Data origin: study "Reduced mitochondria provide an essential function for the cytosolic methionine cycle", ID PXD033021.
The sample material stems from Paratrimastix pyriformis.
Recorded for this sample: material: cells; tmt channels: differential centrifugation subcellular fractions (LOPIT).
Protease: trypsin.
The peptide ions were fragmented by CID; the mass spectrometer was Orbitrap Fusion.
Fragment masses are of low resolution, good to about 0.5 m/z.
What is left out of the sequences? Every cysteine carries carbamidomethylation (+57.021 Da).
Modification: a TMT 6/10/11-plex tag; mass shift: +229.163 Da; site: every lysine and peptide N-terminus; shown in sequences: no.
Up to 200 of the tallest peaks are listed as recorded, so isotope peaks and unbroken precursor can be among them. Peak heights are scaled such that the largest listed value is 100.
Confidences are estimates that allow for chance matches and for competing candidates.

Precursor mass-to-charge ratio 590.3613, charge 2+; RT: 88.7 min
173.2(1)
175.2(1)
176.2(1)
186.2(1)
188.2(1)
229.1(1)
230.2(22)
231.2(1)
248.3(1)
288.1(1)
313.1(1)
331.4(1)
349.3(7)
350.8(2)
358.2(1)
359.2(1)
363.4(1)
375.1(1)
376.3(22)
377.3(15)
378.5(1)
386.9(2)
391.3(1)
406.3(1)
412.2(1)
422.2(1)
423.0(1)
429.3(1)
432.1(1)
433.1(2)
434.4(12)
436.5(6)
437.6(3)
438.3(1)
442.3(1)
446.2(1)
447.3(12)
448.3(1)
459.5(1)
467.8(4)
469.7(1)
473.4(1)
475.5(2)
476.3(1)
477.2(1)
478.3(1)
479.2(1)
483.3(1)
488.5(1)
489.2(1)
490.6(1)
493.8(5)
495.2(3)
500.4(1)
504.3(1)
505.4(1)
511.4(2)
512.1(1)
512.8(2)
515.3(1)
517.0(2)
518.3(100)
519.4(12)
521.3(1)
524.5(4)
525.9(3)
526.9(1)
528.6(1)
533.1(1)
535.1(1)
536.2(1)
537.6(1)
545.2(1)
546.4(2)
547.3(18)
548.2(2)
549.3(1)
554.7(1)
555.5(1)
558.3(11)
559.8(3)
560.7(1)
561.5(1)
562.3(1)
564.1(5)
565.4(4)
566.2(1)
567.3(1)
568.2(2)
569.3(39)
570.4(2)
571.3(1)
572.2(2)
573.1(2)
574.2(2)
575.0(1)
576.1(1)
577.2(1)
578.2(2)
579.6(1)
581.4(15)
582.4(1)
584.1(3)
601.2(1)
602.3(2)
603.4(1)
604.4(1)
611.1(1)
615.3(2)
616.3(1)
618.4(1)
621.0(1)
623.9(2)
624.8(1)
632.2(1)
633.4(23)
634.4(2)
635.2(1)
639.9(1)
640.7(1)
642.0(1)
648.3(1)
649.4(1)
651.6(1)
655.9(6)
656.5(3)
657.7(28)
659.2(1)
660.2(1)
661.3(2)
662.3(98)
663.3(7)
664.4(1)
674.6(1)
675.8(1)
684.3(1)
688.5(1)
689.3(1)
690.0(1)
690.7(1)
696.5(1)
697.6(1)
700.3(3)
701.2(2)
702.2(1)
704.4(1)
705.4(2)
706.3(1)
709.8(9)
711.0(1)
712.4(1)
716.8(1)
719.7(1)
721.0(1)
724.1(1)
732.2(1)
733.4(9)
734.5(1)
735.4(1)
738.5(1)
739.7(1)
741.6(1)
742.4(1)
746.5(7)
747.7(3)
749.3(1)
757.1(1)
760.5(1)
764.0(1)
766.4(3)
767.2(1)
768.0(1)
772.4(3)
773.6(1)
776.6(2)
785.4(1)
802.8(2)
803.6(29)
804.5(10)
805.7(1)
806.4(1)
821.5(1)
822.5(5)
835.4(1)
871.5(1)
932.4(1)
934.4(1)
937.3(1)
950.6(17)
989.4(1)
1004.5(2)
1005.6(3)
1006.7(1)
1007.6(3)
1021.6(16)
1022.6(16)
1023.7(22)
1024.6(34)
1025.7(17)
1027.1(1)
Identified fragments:
y1: 376.3
y2: 447.3
y3: 518.3
y4: 633.4
y5: 746.5
y6: 803.6
b1: 377.3
b2: 434.4
b3: 547.3
b4: 662.3
b5: 733.4
a1: 349.3
precursor-H2O(2+): 581.4
b1 M+1: 378.5
y2 M+1: 448.3
b3 M+1: 548.2
y4 M+1: 634.4
b4 M+1: 663.3
b5 M+1: 734.5
Proposed peptides:
#1 FGLDAAK 0.99
Modified residues: only the fixed ones; Mass error: +1.3 ppm; Intensity explained: 45%; Bond coverage: 6 of 6; Protein: transketolase (PAPYR_458, A0ABQ8UYJ8); Protein's organism: Paratrimastix pyriformis; Precursor neutral mass: 1178.708 Da